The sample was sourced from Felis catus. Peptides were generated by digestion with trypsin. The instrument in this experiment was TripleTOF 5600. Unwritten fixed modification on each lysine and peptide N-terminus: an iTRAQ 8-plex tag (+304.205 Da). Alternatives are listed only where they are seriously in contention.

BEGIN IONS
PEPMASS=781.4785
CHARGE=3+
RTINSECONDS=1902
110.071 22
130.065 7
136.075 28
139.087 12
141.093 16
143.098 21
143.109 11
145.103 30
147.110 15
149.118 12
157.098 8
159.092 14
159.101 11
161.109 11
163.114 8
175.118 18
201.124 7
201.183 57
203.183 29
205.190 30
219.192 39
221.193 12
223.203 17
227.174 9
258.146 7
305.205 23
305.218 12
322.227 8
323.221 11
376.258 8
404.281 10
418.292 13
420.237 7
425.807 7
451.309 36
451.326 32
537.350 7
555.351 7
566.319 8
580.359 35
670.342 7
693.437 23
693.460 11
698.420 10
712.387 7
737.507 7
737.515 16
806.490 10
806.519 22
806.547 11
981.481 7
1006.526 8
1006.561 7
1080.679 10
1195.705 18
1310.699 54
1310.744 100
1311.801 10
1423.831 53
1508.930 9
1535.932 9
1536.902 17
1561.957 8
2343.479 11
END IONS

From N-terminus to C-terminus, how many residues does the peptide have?
Number of residues: 12.

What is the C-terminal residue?
That is lysine (K).

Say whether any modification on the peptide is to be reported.
No modifications to list.

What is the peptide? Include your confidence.
KLTEDDLILLEK
Match probability: 99%

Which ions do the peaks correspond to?
451.33 y1 | 580.36 y2 | 693.44 y3 | 806.52 y4 | 737.52 b1 | 425.81 b2²⁺ | 1080.68 b4 | 1195.71 b5 | 1310.74 b6 | 1423.83 b7 | 1536.90 b8 | 451.31 y5-H2O²⁺

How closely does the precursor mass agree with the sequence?
Error -4.3 ppm vs. calculated m/z 781.4818.

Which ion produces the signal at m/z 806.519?
At m/z 806.519 the ion is y4, which denotes the last 4 residues (LLEK), charge 1+.

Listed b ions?
b1, b2, b4, b5, b6, b7 and b8.